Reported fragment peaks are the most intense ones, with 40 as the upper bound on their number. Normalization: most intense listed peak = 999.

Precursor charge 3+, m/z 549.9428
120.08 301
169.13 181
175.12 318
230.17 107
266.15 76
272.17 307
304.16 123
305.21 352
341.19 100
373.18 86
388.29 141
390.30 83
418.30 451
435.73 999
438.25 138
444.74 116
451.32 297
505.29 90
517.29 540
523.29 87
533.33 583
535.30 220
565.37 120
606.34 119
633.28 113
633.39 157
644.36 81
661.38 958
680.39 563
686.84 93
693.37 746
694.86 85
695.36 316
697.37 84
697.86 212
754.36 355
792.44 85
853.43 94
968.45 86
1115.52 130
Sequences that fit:
1. (+304.21)-LFDVGGQRS(+79.97)ER	0.99
Elemental formula: C61[13C]7H112N19[15N]2O24P; Theoretical neutral mass: 1646.8102 Da; Mass error: -2.2 ppm; Matched intensity: 39%; Bonds covered: 5 of 10; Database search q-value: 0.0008; Neutral mass: 1646.807 Da
Peak labels: 120.08 immonium F; 175.12 y1; 304.16 y2; 305.21 whole tag; 373.18 y3-H3PO4; 390.30 a1; 418.30 b1; 435.73 y8-H3PO4²⁺; 517.29 parent-H3PO4³⁺; 565.37 b2; 680.39 b3

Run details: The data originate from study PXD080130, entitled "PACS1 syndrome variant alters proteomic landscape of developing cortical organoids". The analysed material came from Homo sapiens. Sample conditions: material: cortical organoids. Digested with trypsin. MS2 spectra: HCD, acquired on Orbitrap Fusion Lumos.